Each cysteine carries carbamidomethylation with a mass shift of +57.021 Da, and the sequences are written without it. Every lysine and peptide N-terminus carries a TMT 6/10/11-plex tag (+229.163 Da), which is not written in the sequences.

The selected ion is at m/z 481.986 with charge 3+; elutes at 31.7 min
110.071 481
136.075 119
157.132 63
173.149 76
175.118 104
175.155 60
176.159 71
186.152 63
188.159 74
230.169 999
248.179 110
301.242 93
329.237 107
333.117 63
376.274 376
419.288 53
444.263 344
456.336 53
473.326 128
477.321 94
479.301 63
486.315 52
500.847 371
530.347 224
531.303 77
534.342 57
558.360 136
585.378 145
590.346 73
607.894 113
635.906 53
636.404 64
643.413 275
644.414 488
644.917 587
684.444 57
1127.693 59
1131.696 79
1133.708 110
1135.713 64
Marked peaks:
376.274 → y1
473.326 → y2
530.347 → y3
500.847 → y5++
558.360 → y6++
329.237 → b1
444.263 → b2
486.315 → b5++
301.242 → a1
230.169 → cleaved tag
Peptide call: VDIKGPK (confidence 50%) / VDLKGPK (confidence 50%)
Mass alone cannot separate the I and L versions.
Precursor neutral mass: 1442.936 Da

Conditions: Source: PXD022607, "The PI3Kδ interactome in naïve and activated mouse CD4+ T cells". Sample: Mus musculus. The sample: material: CD4+ T cell blasts; extract: streptavidin affinity purification; mixed: p110δ-AviTag vs control pull-down, unstimulated vs TCR-stimulated. The proteins had been digested by trypsin. Mass spectrometer: Q Exactive Plus. Fragmentation method: HCD.